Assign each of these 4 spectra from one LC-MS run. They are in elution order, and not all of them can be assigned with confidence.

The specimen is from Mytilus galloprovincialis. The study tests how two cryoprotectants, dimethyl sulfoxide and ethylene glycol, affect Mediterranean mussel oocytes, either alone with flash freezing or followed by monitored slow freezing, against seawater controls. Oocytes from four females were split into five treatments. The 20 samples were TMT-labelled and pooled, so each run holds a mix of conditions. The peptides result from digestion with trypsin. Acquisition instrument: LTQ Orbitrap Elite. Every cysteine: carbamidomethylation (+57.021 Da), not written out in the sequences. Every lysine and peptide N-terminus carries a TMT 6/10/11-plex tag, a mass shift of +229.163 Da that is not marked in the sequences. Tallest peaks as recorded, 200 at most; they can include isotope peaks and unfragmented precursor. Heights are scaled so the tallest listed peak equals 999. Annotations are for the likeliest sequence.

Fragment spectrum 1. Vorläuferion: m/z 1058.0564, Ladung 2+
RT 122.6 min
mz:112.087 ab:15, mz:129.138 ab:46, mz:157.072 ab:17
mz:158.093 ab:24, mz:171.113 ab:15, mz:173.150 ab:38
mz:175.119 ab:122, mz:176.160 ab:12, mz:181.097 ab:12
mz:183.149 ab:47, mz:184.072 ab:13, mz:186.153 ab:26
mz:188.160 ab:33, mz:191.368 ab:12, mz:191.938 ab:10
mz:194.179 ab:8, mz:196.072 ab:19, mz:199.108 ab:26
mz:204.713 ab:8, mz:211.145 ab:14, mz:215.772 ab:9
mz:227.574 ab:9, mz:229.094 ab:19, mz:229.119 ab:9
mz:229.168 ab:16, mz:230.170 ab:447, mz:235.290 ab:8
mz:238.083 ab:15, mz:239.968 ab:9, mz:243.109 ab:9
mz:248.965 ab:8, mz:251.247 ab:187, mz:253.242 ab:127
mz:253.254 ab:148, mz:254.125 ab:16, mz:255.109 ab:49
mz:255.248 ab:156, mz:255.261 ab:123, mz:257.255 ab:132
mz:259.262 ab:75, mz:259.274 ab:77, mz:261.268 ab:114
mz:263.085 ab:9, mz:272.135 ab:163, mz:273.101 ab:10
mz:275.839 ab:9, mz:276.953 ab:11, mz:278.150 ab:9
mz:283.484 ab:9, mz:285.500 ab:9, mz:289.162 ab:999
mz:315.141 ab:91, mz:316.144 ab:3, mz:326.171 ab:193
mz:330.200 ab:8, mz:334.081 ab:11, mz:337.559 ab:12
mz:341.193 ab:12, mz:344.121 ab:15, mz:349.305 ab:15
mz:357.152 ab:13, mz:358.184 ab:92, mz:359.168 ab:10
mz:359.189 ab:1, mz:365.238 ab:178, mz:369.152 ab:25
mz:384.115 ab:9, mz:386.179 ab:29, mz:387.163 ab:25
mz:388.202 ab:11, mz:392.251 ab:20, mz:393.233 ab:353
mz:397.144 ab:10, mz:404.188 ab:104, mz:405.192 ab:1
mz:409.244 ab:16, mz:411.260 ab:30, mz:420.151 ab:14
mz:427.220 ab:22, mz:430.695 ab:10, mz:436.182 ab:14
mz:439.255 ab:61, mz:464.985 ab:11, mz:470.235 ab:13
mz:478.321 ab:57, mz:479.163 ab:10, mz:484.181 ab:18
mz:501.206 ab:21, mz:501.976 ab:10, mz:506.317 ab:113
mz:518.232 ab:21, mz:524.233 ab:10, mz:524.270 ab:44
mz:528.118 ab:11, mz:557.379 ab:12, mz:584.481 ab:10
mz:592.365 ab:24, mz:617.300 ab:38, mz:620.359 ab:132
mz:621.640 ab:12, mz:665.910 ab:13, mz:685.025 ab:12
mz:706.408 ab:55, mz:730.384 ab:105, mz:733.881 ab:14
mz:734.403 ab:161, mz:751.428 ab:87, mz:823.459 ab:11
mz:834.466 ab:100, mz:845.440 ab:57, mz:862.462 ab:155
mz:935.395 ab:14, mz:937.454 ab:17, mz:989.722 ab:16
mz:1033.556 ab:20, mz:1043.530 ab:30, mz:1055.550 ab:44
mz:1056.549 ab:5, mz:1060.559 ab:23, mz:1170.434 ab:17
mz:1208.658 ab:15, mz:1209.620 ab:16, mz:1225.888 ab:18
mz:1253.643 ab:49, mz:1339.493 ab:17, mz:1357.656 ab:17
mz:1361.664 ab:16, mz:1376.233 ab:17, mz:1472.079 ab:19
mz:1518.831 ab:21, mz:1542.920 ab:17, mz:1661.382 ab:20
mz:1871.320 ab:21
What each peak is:
112.087  R-NH3 immonium
129.138  reporter ion
158.093  y1-NH3
171.113  internal PT-CO
175.119  y1
181.097  internal PT-H2O
183.149  internal PI-CO
199.108  internal PT
211.145  internal PI
229.094  internal NN
229.119  internal ID
230.170  cleaved tag
243.109  internal NQ
272.135  y2-NH3
289.162  y2
326.171  internal PID
344.121  internal NN[+0.9840]N
357.152  internal NNQ
365.238  a1
386.179  y3-H2O
387.163  y3-NH3
393.233  b1
404.188  y3
405.192  y3 isotope
409.244  internal PTPI
427.220  internal TPID
439.255  internal PIDI
470.235  internal INNQ
478.321  a2
501.206  y4-NH3
506.317  b2
518.232  y4
524.270  internal PTPID
592.365  a3
617.300  y5
620.359  b3
706.408  a4
730.384  y6
734.403  b4
834.466  a5
845.440  b5-NH3
862.462  b5
1043.530  b7-NH3
1055.550  y9
1056.549  y9 isotope
1060.559  b7
1253.643  y11
Peptide candidates:
- YINNQPTPIDIVNN[+0.9840]NR 0.99

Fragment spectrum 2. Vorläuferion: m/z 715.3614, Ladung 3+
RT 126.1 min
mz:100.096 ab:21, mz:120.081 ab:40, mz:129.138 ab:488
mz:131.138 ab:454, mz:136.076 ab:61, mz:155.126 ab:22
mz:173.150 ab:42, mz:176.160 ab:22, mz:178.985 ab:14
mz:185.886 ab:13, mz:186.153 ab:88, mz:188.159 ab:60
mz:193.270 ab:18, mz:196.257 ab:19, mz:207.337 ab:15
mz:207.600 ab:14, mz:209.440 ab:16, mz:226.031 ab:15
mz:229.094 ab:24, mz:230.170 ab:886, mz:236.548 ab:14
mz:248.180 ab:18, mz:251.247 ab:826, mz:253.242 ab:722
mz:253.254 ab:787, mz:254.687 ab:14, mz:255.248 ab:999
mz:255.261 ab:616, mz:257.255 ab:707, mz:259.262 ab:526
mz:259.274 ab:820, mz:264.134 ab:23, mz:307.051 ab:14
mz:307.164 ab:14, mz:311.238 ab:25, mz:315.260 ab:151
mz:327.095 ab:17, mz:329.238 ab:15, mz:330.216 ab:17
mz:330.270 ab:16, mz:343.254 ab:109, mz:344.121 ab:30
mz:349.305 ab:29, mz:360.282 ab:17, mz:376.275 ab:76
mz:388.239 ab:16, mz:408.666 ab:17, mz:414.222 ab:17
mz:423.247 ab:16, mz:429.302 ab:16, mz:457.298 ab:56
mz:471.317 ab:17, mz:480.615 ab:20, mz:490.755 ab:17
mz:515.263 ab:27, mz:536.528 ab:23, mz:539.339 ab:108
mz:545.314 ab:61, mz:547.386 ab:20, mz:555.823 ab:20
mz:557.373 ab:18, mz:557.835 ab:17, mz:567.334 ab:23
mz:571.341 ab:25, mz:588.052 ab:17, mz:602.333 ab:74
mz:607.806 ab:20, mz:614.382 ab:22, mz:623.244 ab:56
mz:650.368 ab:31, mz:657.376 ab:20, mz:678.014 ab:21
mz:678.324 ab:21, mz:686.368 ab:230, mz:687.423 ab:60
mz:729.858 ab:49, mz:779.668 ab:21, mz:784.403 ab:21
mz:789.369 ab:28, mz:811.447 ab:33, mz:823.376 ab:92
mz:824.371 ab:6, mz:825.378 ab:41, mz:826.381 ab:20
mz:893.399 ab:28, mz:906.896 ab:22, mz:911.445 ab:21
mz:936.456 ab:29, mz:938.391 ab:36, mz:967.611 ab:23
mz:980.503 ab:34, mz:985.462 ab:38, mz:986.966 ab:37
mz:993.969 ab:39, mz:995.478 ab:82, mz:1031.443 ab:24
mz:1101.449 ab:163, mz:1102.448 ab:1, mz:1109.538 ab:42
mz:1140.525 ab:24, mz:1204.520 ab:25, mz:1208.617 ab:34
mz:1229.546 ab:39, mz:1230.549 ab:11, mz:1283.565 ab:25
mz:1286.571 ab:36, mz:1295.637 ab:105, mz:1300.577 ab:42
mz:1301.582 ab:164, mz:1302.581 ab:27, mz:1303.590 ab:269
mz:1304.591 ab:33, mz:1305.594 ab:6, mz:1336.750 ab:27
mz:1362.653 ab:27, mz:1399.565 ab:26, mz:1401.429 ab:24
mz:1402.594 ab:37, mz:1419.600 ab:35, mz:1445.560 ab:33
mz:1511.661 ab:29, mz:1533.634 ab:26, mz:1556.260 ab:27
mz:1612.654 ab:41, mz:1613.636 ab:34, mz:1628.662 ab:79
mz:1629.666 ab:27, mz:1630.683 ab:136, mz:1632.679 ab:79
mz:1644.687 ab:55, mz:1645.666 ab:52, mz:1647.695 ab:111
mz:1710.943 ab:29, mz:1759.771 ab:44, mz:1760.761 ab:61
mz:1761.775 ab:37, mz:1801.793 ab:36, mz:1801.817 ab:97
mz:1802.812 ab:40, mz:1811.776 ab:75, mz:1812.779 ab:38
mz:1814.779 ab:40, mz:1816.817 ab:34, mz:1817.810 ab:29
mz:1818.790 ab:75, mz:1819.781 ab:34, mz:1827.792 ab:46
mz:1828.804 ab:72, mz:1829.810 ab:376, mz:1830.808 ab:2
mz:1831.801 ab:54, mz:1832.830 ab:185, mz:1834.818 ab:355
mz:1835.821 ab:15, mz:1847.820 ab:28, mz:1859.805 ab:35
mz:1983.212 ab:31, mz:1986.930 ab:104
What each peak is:
120.081  F immonium
129.138  reporter ion
131.138  reporter ion
136.076  Y immonium
230.170  cleaved tag
315.260  a1
343.254  b1
376.275  y1
429.302  a2
457.298  b2
539.339  y2
571.341  b3
650.368  y3-NH3
686.368  b4
729.858  y10 2+
811.447  y5
936.456  b6
1109.538  y7
1208.617  y8
1295.637  y9
1801.817  y13
1802.812  y13 isotope
Peptide candidates:
- LNNDYSVEFGSQYK and a sodium ion in place of a proton (+21.982 Da), position not fixed by the fragments 0.40
- something unlisted 0.60

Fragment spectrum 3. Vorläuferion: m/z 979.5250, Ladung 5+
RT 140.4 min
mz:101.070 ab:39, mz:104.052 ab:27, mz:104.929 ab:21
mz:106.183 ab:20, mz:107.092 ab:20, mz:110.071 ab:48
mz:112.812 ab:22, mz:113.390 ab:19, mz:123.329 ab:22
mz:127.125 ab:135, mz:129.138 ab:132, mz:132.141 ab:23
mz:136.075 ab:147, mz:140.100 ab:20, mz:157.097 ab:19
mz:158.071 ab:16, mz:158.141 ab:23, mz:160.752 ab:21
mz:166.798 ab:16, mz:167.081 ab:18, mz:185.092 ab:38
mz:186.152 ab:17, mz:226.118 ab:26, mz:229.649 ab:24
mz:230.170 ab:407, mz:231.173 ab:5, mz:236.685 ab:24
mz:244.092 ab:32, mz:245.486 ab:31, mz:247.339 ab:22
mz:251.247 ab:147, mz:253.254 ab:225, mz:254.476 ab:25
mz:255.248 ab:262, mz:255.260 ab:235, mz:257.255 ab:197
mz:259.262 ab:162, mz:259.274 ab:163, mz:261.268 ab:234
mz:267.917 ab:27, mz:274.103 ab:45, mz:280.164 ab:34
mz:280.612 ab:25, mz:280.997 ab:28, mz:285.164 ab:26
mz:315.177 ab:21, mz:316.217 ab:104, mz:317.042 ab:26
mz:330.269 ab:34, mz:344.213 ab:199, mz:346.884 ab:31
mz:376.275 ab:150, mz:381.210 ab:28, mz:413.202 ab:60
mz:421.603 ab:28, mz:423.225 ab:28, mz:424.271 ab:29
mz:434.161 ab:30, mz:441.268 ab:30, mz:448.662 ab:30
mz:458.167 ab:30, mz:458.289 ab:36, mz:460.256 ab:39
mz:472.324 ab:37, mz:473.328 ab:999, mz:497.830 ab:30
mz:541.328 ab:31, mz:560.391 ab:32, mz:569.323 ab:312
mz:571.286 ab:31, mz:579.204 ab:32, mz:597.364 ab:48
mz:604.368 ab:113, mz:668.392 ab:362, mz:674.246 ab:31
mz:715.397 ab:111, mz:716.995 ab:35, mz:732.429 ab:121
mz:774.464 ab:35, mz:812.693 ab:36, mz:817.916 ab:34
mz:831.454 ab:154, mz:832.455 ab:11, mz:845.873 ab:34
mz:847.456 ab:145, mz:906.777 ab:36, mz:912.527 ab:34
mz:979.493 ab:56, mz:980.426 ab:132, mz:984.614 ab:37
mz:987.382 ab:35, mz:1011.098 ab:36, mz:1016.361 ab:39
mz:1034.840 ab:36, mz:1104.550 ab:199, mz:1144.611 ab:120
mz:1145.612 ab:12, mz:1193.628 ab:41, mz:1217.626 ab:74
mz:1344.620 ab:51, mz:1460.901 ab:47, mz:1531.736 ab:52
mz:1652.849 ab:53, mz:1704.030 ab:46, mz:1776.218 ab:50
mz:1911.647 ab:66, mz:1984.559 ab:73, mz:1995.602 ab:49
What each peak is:
101.070  Q immonium
104.052  M immonium
110.071  H immonium
127.125  reporter ion
129.138  reporter ion
136.075  Y immonium
157.097  internal PS-CO
167.081  internal PS-H2O
185.092  internal PS
226.118  internal PQ
230.170  cleaved tag
231.173  cleaved tag isotope
244.092  internal DQ
274.103  internal TN[+0.9840]G
316.217  a1
344.213  b1
376.275  y1
413.202  internal PSLD
441.268  b2
473.328  y2
541.328  a3
569.323  b3
571.286  internal PLTMQ
604.368  y3
668.392  b4
715.397  y4-NH3
732.429  y4
831.454  b5
832.455  b5 isotope
847.456  y5
1104.550  b8
1144.611  y8
1145.612  y8 isotope
1217.626  b9
Peptide candidates:
- NPQVYTN[+0.9840]GLQADVHDKPDQLEKPLTMQPSLDQMPK 0.85
- something unlisted 0.15

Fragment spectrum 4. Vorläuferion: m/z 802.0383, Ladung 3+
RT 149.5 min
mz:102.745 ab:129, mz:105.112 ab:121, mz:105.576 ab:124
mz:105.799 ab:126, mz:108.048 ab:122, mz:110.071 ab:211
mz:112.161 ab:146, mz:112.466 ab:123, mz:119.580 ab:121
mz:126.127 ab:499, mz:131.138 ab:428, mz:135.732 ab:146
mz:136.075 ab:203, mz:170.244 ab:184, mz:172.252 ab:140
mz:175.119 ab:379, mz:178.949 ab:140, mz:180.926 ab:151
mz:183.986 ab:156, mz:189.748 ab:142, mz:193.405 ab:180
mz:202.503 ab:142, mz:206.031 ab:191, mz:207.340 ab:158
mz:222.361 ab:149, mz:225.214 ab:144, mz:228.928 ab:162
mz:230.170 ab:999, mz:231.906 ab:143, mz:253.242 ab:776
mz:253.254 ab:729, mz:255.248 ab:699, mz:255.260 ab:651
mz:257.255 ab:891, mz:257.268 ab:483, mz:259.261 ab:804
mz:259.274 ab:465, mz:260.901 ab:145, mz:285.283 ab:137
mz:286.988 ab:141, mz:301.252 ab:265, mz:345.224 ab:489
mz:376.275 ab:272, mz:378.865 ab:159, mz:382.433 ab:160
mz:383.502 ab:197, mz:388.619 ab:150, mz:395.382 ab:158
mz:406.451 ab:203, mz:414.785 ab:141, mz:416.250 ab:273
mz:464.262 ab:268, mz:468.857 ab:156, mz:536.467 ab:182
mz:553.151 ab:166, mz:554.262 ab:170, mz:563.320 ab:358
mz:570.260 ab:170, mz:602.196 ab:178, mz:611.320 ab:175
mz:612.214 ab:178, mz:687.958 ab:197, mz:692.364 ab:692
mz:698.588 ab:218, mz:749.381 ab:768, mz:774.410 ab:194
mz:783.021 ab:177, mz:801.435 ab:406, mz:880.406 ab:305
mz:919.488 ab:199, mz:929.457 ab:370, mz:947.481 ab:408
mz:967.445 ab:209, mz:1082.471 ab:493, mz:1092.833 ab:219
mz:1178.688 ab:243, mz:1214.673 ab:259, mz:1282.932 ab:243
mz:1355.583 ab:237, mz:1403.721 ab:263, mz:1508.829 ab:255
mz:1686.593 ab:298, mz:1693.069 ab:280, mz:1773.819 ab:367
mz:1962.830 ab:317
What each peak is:
126.127  reporter ion
131.138  reporter ion
136.075  Y immonium
175.119  y1
230.170  cleaved tag
345.224  y3
416.250  b1
563.320  b2
692.364  b3
749.381  b4
880.406  y7
919.488  a6
947.481  b6
967.445  y8
1082.471  y9
Peptide candidates:
- WFEGPTM[+15.9949]IDDSYEQN[+0.9840]GIR 0.99